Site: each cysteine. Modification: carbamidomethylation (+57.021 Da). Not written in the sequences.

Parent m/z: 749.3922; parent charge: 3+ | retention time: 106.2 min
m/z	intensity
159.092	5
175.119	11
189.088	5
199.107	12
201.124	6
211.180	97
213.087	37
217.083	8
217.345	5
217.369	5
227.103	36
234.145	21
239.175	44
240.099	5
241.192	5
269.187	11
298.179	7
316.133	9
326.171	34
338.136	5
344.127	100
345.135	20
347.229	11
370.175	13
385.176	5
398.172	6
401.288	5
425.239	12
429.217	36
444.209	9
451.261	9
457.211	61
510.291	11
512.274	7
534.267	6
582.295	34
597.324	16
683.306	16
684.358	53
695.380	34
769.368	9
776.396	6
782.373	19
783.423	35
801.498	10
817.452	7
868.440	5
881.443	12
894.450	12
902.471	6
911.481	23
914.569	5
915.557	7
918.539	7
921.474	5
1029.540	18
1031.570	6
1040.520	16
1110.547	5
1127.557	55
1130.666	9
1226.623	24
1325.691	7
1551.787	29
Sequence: [Delta:H(2)C(2)]-LVPDMIPEVVSEQVSSYLSK
Certainty: highly likely
Modifications: an acetaldehyde adduct on the N-terminus; Precursor error: -0.2 ppm; Share of listed intensity explained: 75%; Bonds covered: 14 of 19; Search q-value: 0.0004; Order not shown by the fragments: L1-V2, P3-M5, P7-E8, S19-K20
Labelled peaks:
159.092	5	unknown
175.119	11	unknown
189.088	5	int. SE-CO
199.107	12	int. PE-CO
201.124	6	int. LS
211.180	97	a2
213.087	37	int. PD
217.083	8	int. SE
217.345	5	unknown
217.369	5	unknown
227.103	36	int. PE
234.145	21	y2
239.175	44	b2
240.099	5	unknown
241.192	5	unknown
269.187	11	unknown
298.179	7	unknown
316.133	9	unknown
326.171	34	int. PEV
338.136	5	int. SSY
344.127	100	int. PDM
345.135	20	unknown
347.229	11	y3
370.175	13	unknown
385.176	5	unknown
398.172	6	unknown
401.288	5	unknown
425.239	12	int. PEVV
429.217	36	unknown
444.209	9	int. VSEQ
451.261	9	unknown
457.211	61	int. PDMI
510.291	11	y4
512.274	7	int. PEVVS
534.267	6	unknown
582.295	34	b5
597.324	16	y5
683.306	16	int. PDMIPE
684.358	53	y6
695.380	34	b6
769.368	9	unknown
776.396	6	y14++
782.373	19	unknown
783.423	35	y7
801.498	10	unknown
817.452	7	unknown
868.440	5	unknown
881.443	12	unknown
894.450	12	y8-NH3
902.471	6	unknown
911.481	23	y8
914.569	5	unknown
915.557	7	unknown
918.539	7	unknown
921.474	5	b8
1029.540	18	unknown
1031.570	6	unknown
1040.520	16	y9
1110.547	5	unknown
1127.557	55	y10
1130.666	9	unknown
1226.623	24	y11
1325.691	7	y12
1551.787	29	y14

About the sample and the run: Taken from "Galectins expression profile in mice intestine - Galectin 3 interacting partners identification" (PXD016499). The sample comes from Mus musculus. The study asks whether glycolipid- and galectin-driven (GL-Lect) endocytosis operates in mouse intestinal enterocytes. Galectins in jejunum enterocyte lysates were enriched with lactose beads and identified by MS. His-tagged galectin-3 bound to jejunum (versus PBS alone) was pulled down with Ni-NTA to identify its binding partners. Experimental condition: strain: C57BL/6; material: jejunum enterocytes. Digestion was done with trypsin. Dissociation method: HCD.